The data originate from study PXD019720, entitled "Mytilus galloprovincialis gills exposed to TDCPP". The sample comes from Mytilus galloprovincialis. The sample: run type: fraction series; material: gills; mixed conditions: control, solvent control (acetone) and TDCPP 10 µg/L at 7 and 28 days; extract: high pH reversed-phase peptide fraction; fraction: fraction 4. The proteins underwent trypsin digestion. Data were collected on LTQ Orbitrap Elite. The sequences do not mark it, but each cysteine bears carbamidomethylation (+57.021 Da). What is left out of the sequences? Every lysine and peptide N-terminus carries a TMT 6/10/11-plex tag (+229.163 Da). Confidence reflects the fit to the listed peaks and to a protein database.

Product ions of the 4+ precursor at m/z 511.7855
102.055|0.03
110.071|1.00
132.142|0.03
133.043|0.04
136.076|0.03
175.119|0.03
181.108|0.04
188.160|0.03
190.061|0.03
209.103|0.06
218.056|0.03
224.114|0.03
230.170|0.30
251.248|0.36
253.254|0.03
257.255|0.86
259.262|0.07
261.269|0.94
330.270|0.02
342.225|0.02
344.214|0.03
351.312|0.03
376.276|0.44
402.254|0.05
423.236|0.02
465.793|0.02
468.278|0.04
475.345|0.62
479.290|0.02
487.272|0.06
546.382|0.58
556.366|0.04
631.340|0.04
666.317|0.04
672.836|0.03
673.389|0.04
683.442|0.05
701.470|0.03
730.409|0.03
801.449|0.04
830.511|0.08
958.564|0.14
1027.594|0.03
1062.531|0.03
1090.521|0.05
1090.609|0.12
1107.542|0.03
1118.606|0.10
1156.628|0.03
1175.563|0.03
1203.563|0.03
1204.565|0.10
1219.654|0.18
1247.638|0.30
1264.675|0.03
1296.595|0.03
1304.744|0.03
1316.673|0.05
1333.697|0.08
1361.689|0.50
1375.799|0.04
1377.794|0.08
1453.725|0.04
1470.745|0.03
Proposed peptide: NKEQCENHAVK, very high, 99%
Calculated mass: 2043.1140 Da; Mass error: -0.5 ppm; Matched intensity: 57%; Backbone bonds with an ion: 10 of 10; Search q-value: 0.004; Protein's organism: Mytilus galloprovincialis; Observed mass: 2043.113 Da; Cleavage: one end was not made by the enzyme; Residues the ladder does not order: none
Fragment matches:
  110.07 immonium H
  475.35 y2+
  546.38 y3+
  1361.69 b7+
  376.28 y1+
  230.17 intact tag
  1247.64 b6+
  1219.65 a6+
  958.56 b4+
  1090.61 a5+
  1118.61 b5+
  830.51 b3+
  1333.70 a7+
  209.10 int(HA)
  683.44 y4+
  133.04 immonium C(cam)
  181.11 int(HA-CO)
  701.47 b2+
  102.06 immonium E
  672.84 b7-NH3++
  344.21 b1+
  342.23 y4++